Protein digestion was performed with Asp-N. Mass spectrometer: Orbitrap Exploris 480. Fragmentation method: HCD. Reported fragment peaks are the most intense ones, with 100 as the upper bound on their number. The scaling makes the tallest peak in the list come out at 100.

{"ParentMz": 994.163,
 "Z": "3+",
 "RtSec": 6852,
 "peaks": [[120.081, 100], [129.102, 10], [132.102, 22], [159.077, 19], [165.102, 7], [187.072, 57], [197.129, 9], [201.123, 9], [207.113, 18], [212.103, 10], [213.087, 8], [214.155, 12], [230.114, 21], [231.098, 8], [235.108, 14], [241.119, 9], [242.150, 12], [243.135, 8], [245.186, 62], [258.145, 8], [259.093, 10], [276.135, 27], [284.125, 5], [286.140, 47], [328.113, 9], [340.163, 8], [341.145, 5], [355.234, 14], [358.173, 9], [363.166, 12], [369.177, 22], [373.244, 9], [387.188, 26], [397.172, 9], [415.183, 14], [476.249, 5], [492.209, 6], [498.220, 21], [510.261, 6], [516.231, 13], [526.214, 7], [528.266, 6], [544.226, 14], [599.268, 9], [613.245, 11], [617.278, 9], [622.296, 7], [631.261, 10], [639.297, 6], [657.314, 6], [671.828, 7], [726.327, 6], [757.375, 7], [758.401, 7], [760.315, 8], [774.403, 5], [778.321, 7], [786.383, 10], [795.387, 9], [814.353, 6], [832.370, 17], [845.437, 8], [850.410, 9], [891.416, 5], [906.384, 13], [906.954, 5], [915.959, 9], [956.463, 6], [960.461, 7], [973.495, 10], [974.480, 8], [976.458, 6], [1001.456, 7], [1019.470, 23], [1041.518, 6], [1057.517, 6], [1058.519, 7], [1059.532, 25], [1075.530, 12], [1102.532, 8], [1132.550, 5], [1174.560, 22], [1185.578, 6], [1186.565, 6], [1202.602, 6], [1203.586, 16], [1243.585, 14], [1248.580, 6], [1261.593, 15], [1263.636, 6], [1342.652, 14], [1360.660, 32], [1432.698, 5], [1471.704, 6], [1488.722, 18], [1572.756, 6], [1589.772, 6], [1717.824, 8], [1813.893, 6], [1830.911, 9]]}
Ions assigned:
132.10	y1
245.19	y2
373.24	y3
187.07	b2
286.14	b3
387.19	b4
516.23	b5
617.28	b6
832.37	b8
960.46	b9
1059.53	b10
1174.56	b11
1261.59	b12
1360.66	b13
1488.72	b14
1589.77	b15
795.39	b15^2+
1717.82	b16
1830.91	b17
915.96	b17^2+
1058.52	b20^2+
355.23	y3-18
1132.55	y10-18
369.18	b4-18
498.22	b5-18
599.27	b6-18
814.35	b8-18
1041.52	b10-18
1243.59	b12-18
622.30	b12-18^2+
1342.65	b13-18
671.83	b13-18^2+
1471.70	b14-17
786.38	b15-18^2+
850.41	b16-18^2+
1813.89	b17-17
906.95	b17-18^2+
159.08	a2
258.15	a3
201.12	internal VT
207.11	internal SF-28
212.10	internal QT-18
213.09	internal TE-18
214.16	internal QL-28
230.11	internal QT
231.10	internal TE
235.11	internal SF
242.15	internal QL
243.14	internal LE
259.09	internal EE
276.14	internal FQ
340.16	internal QTQ-18
358.17	internal QTQ
363.17	internal SFQ
415.18	internal N[Deamidated]GLE
476.25	internal SFQL
492.21	internal ESFQ
120.08	imm(F)
Sequence: DAVTETNTKVDSVQTQLN[Deamidated]GLEESFQLL
Estimated confidence: 60%
Alternative assignments: DAVTETNTKVDSVQTQLNGLEESFQLL at M+1 (35%)
A deamidated peptide is hard to tell from a heavier isotope of the unmodified one.